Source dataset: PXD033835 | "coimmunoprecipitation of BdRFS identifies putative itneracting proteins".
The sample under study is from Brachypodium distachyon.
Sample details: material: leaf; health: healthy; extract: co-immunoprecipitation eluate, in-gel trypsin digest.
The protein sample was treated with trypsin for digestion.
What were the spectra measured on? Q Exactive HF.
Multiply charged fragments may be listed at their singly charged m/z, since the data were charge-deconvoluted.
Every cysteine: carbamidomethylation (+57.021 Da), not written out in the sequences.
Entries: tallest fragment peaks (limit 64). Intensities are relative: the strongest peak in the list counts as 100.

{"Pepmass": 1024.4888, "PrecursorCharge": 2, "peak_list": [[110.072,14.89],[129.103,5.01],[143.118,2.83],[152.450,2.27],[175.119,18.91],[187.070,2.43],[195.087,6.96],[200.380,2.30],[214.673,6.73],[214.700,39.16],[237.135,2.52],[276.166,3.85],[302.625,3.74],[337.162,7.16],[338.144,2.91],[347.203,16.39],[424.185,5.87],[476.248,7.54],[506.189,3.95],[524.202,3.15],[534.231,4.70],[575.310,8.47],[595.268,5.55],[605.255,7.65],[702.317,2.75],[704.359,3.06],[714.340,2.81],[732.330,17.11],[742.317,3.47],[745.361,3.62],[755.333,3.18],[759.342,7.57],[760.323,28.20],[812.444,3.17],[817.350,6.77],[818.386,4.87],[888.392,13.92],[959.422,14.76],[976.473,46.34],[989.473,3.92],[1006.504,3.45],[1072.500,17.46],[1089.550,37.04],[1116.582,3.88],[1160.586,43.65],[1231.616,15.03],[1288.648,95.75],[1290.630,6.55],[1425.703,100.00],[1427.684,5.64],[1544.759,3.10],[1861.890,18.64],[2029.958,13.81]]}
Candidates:
* AN[Deamidated]SYSVHGAALGTNEVEATR	confident, 98%
Intensity explained: 80%; Backbone bonds with an ion: 15 of 19; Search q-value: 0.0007; Protein: transketolase (LOC100837200, I1H1V5)
Peak annotations: Imm-H 110.07, y1 175.12, b2 187.07, internal HG 195.09, internal VH 237.14, y2 276.17, internal HGAA 337.16, y3 347.20, y4 476.25, b5-18 506.19, b5 524.20, y5 575.31, b6-18 605.26, y6 704.36, a7 732.33, b7-18 742.32, b7 760.32, b8 817.35, y7 818.39, b9 888.39, b10 959.42, y9 976.47, b11 1072.50, y10 1089.55, y11 1160.59, y12 1231.62, y13 1288.65, y14 1425.70, y18 1861.89